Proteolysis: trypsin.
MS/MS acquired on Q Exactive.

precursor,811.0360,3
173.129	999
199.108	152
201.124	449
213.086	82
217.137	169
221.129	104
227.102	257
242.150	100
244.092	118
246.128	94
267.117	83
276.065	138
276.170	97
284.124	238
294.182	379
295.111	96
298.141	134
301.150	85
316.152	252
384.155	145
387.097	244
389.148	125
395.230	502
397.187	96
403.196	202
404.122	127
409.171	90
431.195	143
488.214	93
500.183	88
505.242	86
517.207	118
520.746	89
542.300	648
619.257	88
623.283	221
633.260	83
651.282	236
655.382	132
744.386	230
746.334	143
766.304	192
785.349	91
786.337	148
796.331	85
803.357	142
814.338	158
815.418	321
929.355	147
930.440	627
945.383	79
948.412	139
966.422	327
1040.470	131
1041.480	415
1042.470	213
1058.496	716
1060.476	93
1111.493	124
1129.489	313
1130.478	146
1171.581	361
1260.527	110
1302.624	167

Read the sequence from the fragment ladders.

Precursor neutral mass is 2430.086 Da (m/z 811.0360, charge state 3+).

y ladder (C-terminus first), start = water + proton (19.018):
y2 294.182: +275.164 = tentatively F + K, order unknown
y3 395.230: +101.048 = T
y4 542.300: +147.070 = F
y5 655.382: +113.082 = L/I
y6 815.418: +160.036 = C(+57.02)
y7 930.440: +115.022 = D
y8 1058.496: +128.056 = Q
y9 1171.581: +113.085 = L/I
y10 1302.624: +131.043 = M
From the last y ion to the whole peptide (MH+): 1128.47 = a gap that this step does not resolve

For the b series, read from the N-terminus and start from a proton (1.007):
b2 201.124: +200.117 = tentatively L/I + S, or T + V, order unknown
b3 316.152: +115.028 = D
b 746.334: +430.182 = a gap that this step does not resolve
b 803.357: +57.023 = G
b 966.422: +163.065 = Y
b 1129.489: +163.067 = Y
b 1260.527: +131.038 = M

These singly charged ions give only part of the sequence: (200.117 Da)D(430.182 Da)GYYMLQDC[Carbamidomethyl]LFT(275.164 Da). Read L as L or I.

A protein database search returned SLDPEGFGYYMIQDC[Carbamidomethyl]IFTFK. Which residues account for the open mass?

200.117 = SL (calculated 200.116)
430.182 = PEGF (calculated 430.185)
275.164 = FK (calculated 275.163)
Peptide mass: 2430.091 Da (calculated).

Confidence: 0.99
Fragment assignments:
a2: 173.129
int. PE-CO: 199.108
b2: 201.124
int. DP: 213.086
int. PE: 227.102
int. IQ: 242.150
int. QD: 244.092
int. YM-CO: 267.117
int. DC[Carbamidomethyl]: 276.065
y2-H2O: 276.170
int. PEG: 284.124
y2: 294.182
int. YM: 295.111
b3-H2O: 298.141
b3: 316.152
int. GYY: 384.155
int. DC[Carbamidomethyl]I: 389.148
y3: 395.230
int. QDC[Carbamidomethyl]: 404.122
int. PEGF: 431.195
int. MIQD: 488.214
int. IQDC[Carbamidomethyl]: 517.207
y8-H2O(2+): 520.746
y4: 542.300
int. PEGFGY: 651.282
y5: 655.382
b7: 746.334
b8-H2O: 785.349
b8: 803.357
y6: 815.418
y7: 930.440
b9-H2O: 948.412
b9: 966.422
y8-NH3: 1041.480
y8: 1058.496
b10: 1129.489
y9: 1171.581
b11: 1260.527
y10: 1302.624